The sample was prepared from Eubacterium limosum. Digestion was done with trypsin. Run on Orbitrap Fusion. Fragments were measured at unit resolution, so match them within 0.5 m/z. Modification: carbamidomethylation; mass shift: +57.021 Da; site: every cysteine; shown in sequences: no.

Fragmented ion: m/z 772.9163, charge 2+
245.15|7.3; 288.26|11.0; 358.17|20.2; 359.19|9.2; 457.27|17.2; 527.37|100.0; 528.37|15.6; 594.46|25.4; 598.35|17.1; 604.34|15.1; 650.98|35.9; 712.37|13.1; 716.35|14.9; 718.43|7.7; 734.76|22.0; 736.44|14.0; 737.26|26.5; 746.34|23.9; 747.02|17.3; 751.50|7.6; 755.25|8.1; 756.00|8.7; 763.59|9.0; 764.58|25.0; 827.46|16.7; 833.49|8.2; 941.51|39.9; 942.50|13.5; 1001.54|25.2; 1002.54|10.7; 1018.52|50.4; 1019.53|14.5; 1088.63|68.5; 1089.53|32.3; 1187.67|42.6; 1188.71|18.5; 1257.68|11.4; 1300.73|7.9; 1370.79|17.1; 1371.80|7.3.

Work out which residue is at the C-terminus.
Arginine, R.

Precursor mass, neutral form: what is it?
Mass (neutral) 1543.818 Da, computed as (m/z − 1.00728) × 2.

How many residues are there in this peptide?
14 amino acid residues.

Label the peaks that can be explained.
y(5)+ = 527.37 | y(10)+ = 1088.63 | b(9)+ = 1018.52 | y(11)+ = 1187.67 | y(9)+ = 941.51 | y(12)++ = 650.98 | y(10)+ iso1 = 1089.53 | y(11)++ = 594.46 | b(9)-NH3+ = 1001.54 | b(3)+ = 358.17 | y(11)+ iso1 = 1188.71 | b(4)+ = 457.27 | b(13)+ = 1370.79 | y(6)+ = 598.35 | y(8)+ = 827.46 | y(5)+ iso1 = 528.37 | b(5)+ = 604.34 | b(9)+ iso1 = 1019.53 | y(9)+ iso1 = 942.50 | y(7)+ = 712.37 | b(12)+ = 1257.68 | y(2)+ = 288.26 | b(9)-NH3+ iso1 = 1002.54 | b(7)+ = 833.49 | y(12)+ = 1300.73 | b(6)+ = 718.43 | b(2)+ = 245.15 | b(13)+ iso1 = 1371.80

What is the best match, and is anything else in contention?
MIIVFNDNAPAALR, 99%

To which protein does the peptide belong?
PTS glucitol/sorbitol transporter subunit IIA (B2M23_04060, A0A0U2MC79), residues 22 to 35.

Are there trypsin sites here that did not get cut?
No site was missed.

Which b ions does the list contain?
b2, b3, b4, b5, b6, b7, b9, b12 and b13.

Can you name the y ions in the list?
y2, y5, y6, y7, y8, y9, y10, y11 and y12.